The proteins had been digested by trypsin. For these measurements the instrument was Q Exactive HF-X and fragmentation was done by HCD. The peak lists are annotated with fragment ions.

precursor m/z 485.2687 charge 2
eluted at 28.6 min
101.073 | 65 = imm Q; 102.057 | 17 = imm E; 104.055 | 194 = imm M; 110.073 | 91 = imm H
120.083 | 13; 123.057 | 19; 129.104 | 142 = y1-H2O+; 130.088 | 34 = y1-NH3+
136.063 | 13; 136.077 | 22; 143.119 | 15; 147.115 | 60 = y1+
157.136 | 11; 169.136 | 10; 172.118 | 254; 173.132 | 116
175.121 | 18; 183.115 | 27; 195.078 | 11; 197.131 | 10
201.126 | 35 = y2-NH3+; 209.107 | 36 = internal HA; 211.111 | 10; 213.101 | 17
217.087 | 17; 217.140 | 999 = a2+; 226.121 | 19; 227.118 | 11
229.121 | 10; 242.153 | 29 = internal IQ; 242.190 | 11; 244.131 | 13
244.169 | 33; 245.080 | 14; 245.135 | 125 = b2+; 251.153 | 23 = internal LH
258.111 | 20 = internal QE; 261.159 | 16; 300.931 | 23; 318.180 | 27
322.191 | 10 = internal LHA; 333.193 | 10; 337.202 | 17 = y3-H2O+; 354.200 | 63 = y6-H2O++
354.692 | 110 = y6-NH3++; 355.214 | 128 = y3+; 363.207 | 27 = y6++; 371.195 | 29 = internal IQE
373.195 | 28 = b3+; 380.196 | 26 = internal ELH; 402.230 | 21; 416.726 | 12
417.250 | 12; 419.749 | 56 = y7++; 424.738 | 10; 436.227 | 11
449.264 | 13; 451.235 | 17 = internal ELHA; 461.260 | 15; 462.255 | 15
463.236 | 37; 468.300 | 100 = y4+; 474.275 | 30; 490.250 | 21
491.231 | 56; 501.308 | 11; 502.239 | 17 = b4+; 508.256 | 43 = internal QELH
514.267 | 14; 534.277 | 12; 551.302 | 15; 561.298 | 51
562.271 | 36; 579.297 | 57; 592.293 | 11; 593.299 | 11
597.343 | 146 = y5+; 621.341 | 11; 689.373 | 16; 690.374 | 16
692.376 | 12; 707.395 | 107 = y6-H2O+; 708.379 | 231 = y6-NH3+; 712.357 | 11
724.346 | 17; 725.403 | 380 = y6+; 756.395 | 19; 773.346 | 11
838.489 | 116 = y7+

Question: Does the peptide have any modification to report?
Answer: No, none.

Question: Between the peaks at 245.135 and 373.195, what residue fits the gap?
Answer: Gap of 128.060 observed, consistent with residue mass 128.059 for glutamine (Q).

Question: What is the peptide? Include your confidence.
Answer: MIQELHAK
Certainty: confident